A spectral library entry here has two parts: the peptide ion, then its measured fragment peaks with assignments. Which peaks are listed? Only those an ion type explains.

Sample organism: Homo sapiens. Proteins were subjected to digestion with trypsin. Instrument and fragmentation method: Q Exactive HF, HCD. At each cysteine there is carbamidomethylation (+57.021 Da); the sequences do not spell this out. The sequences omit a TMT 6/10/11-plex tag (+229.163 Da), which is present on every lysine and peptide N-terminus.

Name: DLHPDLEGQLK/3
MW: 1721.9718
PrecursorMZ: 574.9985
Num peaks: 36
110.072 66 immonium H
185.092 16 int PD-CO
186.087 6 int GQ
201.123 8 int DL-CO
213.087 80 int PD
215.139 3 int LE-CO
223.155 3 int LH-CO
229.118 4 int DL
230.170 38 intact tag
243.134 4 int LE
251.150 6 int LH
298.174 29 b(3)++
326.171 16 int PDL
345.197 91 b(1)
359.249 3 y(1)-NH3
376.276 62 y(1)
404.214 85 b(5)++
430.286 31 a(2)
455.214 5 int PDLE
458.281 100 b(2)
460.755 4 b(6)++
463.230 3 int LHPD
489.360 39 y(2)
525.277 4 b(7)++
567.345 51 a(3)
595.340 80 b(3)
600.392 8 y(3)-NH3
617.419 7 y(3)
657.413 7 y(4)-NH3
674.440 40 y(4)
785.472 7 y(5)-H2O
786.458 3 y(5)-NH3
803.482 16 y(5)
807.419 8 b(5)
916.566 7 y(6)
1031.592 5 y(7)
ID confidence: confident, 99%

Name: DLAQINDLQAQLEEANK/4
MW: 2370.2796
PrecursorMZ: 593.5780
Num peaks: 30
200.103 17 int AQ
215.139 11 int LE-CO
225.123 8 int LE-H2O
228.134 5 int IN
230.077 14 int ND
230.170 61 intact tag
242.150 14 int QI
243.134 8 int LE
313.187 5 int LAQ
328.161 7 int QAQ
343.161 19 int IND
345.197 29 b(1)
376.276 46 y(1)
430.286 12 a(2)
458.281 54 b(2)
473.292 11 y(2)-NH3
490.319 43 y(2)
501.324 7 a(3)
529.318 80 b(3)
561.356 36 y(3)
629.382 15 a(4)
657.377 100 b(4)
672.390 7 y(4)-H2O
690.398 24 y(4)
770.460 16 b(5)
819.441 15 y(5)
884.504 6 b(6)
932.525 11 y(6)
982.505 7 b(7)-NH3
999.531 26 b(7)
ID confidence: confident, 99%

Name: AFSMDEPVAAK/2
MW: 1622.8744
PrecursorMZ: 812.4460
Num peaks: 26
120.081 4 immonium F
169.134 4 int PV-CO
197.129 3 int PV
199.108 4 int EP-CO
227.103 5 int EP
230.170 100 intact tag
268.166 5 int PVA
273.212 21 a(1)
301.207 33 b(1)
376.276 32 y(1)
420.281 9 a(2)
447.313 20 y(2)
448.276 15 b(2)
507.313 5 a(3)
518.350 25 y(3)
535.308 14 b(3)
617.419 3 y(4)
666.349 4 b(4)
714.471 23 y(5)
781.375 41 b(5)
825.504 5 y(6)-H2O
843.516 5 y(6)
882.422 5 a(6)
910.417 16 b(6)
1007.470 3 b(7)
1106.535 3 b(8)
ID confidence: confident, 99%

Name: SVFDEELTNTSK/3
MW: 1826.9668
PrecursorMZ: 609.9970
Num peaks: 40
120.081 10 immonium F
187.144 3 int LT-CO
188.103 2 int TN-CO
197.129 5 int LT-H2O
198.087 4 int TN-H2O
215.139 6 int LT
216.098 10 int TN
230.170 46 intact tag
241.082 5 int EE-H2O
245.077 9 int DE
259.092 3 int EE
263.103 3 int FD
289.207 4 a(1)
317.202 21 b(1)
330.697 4 y(4)-H2O++
331.190 3 y(4)-NH3++
376.275 35 y(1)
388.275 11 a(2)
398.260 4 b(2)-H2O
416.270 33 b(2)
445.297 3 y(2)-H2O
463.307 56 y(2)
535.344 6 a(3)
546.344 5 y(3)-H2O
563.339 25 b(3)
564.357 25 y(3)
660.388 7 y(4)-H2O
661.371 10 y(4)-NH3
678.366 100 b(4)
678.398 20 y(4)
761.439 3 y(5)-H2O
762.417 7 y(5)-NH3
779.413 14 a(5)
779.447 10 y(5)
807.408 61 b(5)
908.456 24 a(6)
918.438 3 b(6)-H2O
936.451 58 b(6)
1021.542 3 a(7)
1049.536 4 b(7)
ID confidence: confident, 99%

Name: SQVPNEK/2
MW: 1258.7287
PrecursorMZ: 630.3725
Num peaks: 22
212.103 3 int PN
230.170 100 intact tag
289.207 8 a(1)
317.202 20 b(1)
341.146 3 int PNE
376.276 23 y(1)
417.266 19 a(2)
427.251 8 b(2)-H2O
445.261 72 b(2)
472.272 3 y(6)++
487.308 5 y(2)-H2O
505.319 9 y(2)
516.334 31 a(3)
544.329 33 b(3)
619.361 7 y(3)
621.368 4 p-H2O++
698.403 3 y(4)-H2O
716.414 72 y(4)
727.430 3 a(5)
755.424 4 b(5)
815.482 6 y(5)
884.466 5 b(6)
ID confidence: confident, 99%

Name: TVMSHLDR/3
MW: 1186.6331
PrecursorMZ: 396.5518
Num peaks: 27
110.072 100 immonium H
112.087 5 immonium R-NH3
158.092 11 y(1)-NH3
175.119 50 y(1)
197.103 5 int SH-CO
207.088 5 int SH-H2O
223.155 5 int HL-CO
225.098 13 int SH
230.170 40 intact tag
251.150 5 int HL
270.648 7 y(4)++
273.119 7 y(2)-NH3
290.146 9 y(2)
303.223 9 a(1)
331.218 39 b(1)
402.291 13 a(2)
403.230 23 y(3)
412.276 5 b(2)-H2O
430.286 38 b(2)
533.332 4 a(3)
540.289 8 y(4)
561.327 16 b(3)
620.364 4 a(4)
627.321 8 y(5)
630.348 5 b(4)-H2O
648.359 9 b(4)
758.361 4 y(6)
ID confidence: confident, 99%